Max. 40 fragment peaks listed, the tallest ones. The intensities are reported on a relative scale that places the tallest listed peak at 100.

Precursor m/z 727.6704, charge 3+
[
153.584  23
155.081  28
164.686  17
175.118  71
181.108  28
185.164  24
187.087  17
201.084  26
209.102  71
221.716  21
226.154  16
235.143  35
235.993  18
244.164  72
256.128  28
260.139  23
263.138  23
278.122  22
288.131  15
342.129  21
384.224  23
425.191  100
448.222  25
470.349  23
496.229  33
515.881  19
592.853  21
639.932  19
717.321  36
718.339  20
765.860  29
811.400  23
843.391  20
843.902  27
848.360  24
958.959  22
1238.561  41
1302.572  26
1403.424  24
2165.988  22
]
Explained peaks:
ion	m/z
y2-H2O	226.154
y2	244.164
int PGT	256.128
a2	260.139
b2	288.131
int PED	342.129
y4-CH4SO	384.224
b3	425.191
y4	448.222
b4	496.229
y7	717.321
y16-CH4SO++	811.400
y16++	843.391
y8	848.360
y12-CH4SO	1238.561
y12	1302.572
Peptide matches:
1. TWHAPGTKPEDLMGPDGM(ox)PK (probable, 90%)
Molecular formula: C95H145N25O30S2
Calculated monoisotopic mass: 2180.0031 Da
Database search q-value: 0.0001
Source protein: Exo-alpha-sialidase (NITMOv2_0447, A0A0K2G7E8)
Location: 73-92
Species: Nitrospira moscoviensis
Measured neutral mass: 2179.989 Da
Residues whose order the peaks leave open: T1-W2, P5-K8, P9-L12, G14-D16, G17-M18, P19-K20

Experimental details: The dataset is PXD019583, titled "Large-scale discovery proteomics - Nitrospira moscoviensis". The material is from Nitrospira moscoviensis. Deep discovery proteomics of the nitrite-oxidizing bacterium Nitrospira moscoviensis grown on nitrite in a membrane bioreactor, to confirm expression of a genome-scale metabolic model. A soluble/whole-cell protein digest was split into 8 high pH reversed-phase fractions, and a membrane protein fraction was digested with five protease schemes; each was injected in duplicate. Digestion was done with trypsin. Note that the instrument was Q Exactive.